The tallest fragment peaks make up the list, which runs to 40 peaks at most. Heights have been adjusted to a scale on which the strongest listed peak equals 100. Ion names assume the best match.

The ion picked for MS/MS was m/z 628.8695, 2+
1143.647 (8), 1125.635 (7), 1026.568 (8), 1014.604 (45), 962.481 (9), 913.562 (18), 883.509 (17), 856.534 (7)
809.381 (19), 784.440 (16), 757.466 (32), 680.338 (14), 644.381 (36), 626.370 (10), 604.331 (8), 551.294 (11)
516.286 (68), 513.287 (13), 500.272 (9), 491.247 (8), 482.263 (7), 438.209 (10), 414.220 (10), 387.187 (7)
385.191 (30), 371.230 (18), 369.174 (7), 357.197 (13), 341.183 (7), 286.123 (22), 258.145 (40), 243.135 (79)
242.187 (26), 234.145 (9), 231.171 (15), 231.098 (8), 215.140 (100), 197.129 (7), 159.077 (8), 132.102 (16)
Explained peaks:
- y1 +L, 132.10
- y2 +V, 231.17
- y5 +PGM, 516.29
- y6 +K, 644.38
- y7 +L, 757.47
- y8 +V, 856.53
- y9 +G, 913.56
- y10 +T, 1014.60
- y11 +E, 1143.65
- b2 +IE, 243.14
- b5 +TGV, 500.27
- b7++ +LK, 371.23
- b10 +PGM, 1026.57
- b11 +V, 1125.64
- b5-H2O, 482.26
- a2, 215.14
- int(TG), 159.08
- int(ET), 231.10
- int(LK), 242.19
- int(TGV), 258.15
- int(PGM), 286.12
- int(PGMV), 385.19
- int(ETGV), 387.19
- int(KPGM), 414.22
Putative peptide: IETGVLKPGMVL
Probability: 0.99
Protein: Elongation factor 1-alpha (eef1a1l3, Q7ZWA1); Species: Danio rerio; Peptide ends: one end was not made by the enzyme

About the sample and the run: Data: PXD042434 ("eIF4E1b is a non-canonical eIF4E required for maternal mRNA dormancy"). Origin (species): Danio rerio. Peptides were generated by digestion with trypsin. Acquired with HCD fragmentation.